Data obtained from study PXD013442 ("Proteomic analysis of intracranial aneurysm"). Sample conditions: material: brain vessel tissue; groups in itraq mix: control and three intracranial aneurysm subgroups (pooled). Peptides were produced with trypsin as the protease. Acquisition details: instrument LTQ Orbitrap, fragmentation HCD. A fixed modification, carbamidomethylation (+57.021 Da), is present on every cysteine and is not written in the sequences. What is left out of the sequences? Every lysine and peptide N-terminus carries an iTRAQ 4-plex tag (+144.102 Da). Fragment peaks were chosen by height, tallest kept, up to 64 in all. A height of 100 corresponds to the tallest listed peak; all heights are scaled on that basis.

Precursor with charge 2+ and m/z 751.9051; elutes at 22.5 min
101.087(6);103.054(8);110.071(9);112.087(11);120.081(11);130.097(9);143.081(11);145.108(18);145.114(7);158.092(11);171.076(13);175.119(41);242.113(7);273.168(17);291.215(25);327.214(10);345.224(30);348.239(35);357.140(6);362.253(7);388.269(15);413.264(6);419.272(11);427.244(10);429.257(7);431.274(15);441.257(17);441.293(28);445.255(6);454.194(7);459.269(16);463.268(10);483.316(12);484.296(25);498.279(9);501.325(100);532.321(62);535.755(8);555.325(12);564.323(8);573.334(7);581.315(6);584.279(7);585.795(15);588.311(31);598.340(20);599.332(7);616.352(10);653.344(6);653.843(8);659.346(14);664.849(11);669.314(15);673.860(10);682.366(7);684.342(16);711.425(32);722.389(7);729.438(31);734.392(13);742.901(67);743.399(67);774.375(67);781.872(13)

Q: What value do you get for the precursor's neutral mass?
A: It is 1501.796 Da, since (m/z − 1.00728) × 2 gives that value.

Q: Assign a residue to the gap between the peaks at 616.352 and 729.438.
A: They sit 113.086 apart, and that matches leucine or isoleucine (L/I) (residue mass 113.084).

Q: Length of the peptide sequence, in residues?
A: Peptide length = 12 residues.

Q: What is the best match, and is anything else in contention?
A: QSVEADIN[+0.9840]GLRR (near certain, 99%)

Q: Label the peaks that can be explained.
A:
  112.087 imm R-NH3
  145.108 whole tag
  158.092 y1-NH3
  175.119 y1
  273.168 b1
  327.214 int(GLR)
  431.274 a3
  441.257 b3-H2O
  459.269 b3
  483.316 y4-H2O
  484.296 y4-NH3
  501.325 y4
  588.311 b4
  599.332 y5-NH3
  616.352 y5
  659.346 b5
  664.849 b11++
  729.438 y6
  742.901 prec-H2O++
  743.399 prec-NH3++
  774.375 b6

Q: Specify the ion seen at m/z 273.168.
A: m/z 273.168 is b1: the first residue (Q), charge 1+.

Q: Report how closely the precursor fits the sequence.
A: Theoretical m/z 751.9058; mass error -0.9 ppm.

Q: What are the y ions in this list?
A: y1, y4, y5 and y6.